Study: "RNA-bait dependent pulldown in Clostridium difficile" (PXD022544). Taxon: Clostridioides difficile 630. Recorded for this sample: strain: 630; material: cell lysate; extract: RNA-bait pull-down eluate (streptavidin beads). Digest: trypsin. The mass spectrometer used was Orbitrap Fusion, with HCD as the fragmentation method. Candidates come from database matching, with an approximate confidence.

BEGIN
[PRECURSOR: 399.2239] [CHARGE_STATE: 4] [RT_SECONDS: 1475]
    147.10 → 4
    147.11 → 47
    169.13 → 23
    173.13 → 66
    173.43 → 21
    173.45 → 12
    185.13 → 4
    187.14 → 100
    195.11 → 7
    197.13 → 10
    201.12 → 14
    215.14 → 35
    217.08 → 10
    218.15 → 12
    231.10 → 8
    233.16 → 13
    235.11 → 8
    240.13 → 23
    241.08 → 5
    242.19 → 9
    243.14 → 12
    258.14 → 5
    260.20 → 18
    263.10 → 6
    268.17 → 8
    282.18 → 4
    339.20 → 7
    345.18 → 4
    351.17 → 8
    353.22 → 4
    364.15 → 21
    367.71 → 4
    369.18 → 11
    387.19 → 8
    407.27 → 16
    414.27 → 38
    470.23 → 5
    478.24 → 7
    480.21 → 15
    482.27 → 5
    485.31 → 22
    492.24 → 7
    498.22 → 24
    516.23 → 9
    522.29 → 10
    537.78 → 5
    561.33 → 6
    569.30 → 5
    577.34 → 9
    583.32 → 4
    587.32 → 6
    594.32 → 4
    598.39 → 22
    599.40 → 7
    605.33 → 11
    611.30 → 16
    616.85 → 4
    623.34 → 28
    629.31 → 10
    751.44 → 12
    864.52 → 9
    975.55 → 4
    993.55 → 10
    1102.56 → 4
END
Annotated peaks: 147.11 is y1 +K, 260.20 is y2 +I, 407.27 is y3 +F, 522.29 is y4 +D, 623.34 is y5 +T, 751.44 is y6 +K, 864.52 is y7 +L, 993.55 is y8 +E, 561.33 is y9^2+ +K, 215.14 is b2 +TL, 594.32 is b10^2+, 242.19 is y2-H2O, 605.33 is y5-H2O, 367.71 is y6-NH3^2+, 975.55 is y8-H2O, 616.85 is y10-H2O^2+, 197.13 is b2-H2O, 583.32 is b5-H2O, 187.14 is a2, 345.18 is int. KTD, 364.15 is int. TDF, 369.18 is int. EEK-H2O, 387.19 is int. EEK, 492.24 is int. KTDF, 516.23 is int. EEKE
Proposed peptide: TLEEKELKTDFIK (confident)
PTMs: none | Calculated mass: 1592.8661 Da | Error: +0.2 ppm | Protein's organism: Clostridioides difficile | Residues the ladder does not order: T1-L2